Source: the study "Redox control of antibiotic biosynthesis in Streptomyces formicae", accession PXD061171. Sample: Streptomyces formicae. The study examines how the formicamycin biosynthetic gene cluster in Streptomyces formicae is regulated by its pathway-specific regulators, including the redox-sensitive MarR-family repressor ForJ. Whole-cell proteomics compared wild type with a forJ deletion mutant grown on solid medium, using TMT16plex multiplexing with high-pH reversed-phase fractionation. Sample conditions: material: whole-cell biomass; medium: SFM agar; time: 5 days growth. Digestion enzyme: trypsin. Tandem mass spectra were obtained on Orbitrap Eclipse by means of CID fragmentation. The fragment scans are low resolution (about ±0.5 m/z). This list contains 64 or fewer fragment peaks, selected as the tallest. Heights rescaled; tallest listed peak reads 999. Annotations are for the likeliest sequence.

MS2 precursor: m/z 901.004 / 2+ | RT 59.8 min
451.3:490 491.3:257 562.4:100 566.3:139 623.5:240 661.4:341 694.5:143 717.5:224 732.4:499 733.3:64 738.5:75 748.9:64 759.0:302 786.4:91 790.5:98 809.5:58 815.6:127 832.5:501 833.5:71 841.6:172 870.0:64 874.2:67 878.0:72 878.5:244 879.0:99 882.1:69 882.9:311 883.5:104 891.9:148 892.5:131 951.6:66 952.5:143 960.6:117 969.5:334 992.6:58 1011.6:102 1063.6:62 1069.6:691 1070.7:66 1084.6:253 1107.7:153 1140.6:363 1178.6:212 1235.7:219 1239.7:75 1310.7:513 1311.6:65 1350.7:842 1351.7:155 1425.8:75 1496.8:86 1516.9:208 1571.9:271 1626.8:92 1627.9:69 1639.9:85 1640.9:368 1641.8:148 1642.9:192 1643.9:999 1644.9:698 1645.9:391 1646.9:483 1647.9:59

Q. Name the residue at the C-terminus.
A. K, that is, lysine.

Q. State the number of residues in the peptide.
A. Residue count: 12.

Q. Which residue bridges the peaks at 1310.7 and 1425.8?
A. Difference 115.1, in line with aspartate (D) (residue mass 115.0).

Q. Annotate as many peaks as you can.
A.
y(1): 451.3
y(3): 623.5
y(4): 738.5
y(5): 809.5
y(7): 1069.6
y(8): 1140.6
y(9): 1239.7
y(10): 1310.7
y(11): 1425.8
b(2): 491.3
b(3): 562.4
b(4): 661.4
b(5): 732.4
b(7): 992.6
b(8): 1063.6
b(9): 1178.6
b(11): 1350.7
precursor-H2O^2: 891.9
b(5) M+1: 733.3
y(7) M+1: 1070.7
y(10) M+1: 1311.6
b(11) M+1: 1351.7

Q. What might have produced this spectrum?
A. [TMTpro]-ADAVAPYADTAK[TMTpro] 0.99

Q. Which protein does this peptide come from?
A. Cys-tRNA(Pro) deacylase YbaK (KY5_4088c, A0A291QC71), residues 22 to 33.

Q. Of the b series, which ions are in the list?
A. b2, b3, b4, b5, b7, b8, b9 and b11.

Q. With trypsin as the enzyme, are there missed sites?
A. No missed cleavages.

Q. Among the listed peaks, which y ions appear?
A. y1, y3, y4, y5, y7, y8, y9, y10 and y11.